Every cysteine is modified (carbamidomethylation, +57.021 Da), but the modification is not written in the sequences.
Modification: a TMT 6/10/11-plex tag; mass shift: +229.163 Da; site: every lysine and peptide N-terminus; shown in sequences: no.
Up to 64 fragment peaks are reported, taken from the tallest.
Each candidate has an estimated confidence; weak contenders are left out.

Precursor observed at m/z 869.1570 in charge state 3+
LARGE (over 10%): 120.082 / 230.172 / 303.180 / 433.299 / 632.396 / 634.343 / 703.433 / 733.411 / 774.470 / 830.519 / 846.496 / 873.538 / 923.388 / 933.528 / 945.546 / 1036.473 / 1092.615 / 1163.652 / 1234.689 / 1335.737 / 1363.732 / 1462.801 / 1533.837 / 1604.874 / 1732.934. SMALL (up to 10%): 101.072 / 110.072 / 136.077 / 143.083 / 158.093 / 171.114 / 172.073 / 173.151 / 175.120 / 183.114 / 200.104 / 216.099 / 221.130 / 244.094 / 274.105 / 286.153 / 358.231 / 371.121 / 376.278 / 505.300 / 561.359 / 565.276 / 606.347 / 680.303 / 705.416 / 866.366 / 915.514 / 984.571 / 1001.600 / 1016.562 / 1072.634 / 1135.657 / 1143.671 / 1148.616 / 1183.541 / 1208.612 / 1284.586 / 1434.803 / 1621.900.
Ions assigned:
Imm-Q	101.072
Imm-F	120.082
int AA	143.083
int VA	171.114
int AQ	200.104
int QD-CO	216.099
whole tag	230.172
int QD	244.094
y2	433.299
y3	561.359
y4	632.396
y5	703.433
y6	774.470
b3	830.519
y7	873.538
b4	945.546
y8-NH3	984.571
y8	1001.600
y9	1072.634
b5	1092.615
a6	1135.657
y10	1143.671
b6	1163.652
b7	1234.689
a8	1335.737
b8	1363.732
a9	1434.803
b9	1462.801
b10	1533.837
b11	1604.874
b12	1732.934
Peptide matches:
- KQDDFAAEVAAQVAAAQKG (prob. 0.98)
Mass error: +0.4 ppm; Bonds covered: 15 of 18; Source protein: Elongation factor Ts (tsf, Q0KA17); Position in protein: 274-292; Measured neutral mass: 2604.449 Da; Order not shown by the fragments: K1-D3, K18-G19

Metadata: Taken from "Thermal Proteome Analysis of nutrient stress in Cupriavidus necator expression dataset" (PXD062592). The sample material stems from Cupriavidus necator H16. Recorded for this sample: strain: H16; material: cells. The digestion used trypsin. Mass spectrometer: Q Exactive. The software merged each recognised isotope cluster into one peak at charge 1.